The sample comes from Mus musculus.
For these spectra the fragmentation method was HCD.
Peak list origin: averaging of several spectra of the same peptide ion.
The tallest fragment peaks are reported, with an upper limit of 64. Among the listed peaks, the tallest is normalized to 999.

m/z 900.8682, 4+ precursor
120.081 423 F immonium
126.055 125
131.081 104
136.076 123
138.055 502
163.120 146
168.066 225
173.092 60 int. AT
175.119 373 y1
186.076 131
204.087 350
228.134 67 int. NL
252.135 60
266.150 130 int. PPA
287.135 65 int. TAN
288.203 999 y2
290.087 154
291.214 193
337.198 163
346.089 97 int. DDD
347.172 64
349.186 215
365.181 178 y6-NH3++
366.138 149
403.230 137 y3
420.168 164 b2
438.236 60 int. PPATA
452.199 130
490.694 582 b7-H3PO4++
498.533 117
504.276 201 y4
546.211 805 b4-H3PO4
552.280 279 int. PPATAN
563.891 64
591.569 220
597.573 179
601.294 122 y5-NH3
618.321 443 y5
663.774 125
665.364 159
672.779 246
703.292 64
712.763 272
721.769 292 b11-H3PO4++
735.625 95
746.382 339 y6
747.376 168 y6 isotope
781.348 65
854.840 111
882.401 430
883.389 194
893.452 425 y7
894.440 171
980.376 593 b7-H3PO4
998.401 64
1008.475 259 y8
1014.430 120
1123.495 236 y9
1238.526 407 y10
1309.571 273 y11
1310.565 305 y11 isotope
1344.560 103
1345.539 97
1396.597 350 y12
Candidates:
  [+144.1021]-C[+57.0215]DGS[+79.9663]PRT[+79.9663]PPST[+79.9663]PPATANLSADDDFQNTDLR (toss-up, 60%)
  [+144.1021]-C[+57.0215]DGS[+79.9663]PRT[+79.9663]PPS[+79.9663]TPPATANLSADDDFQNTDLR (long shot, 30%)
Organism: Mus musculus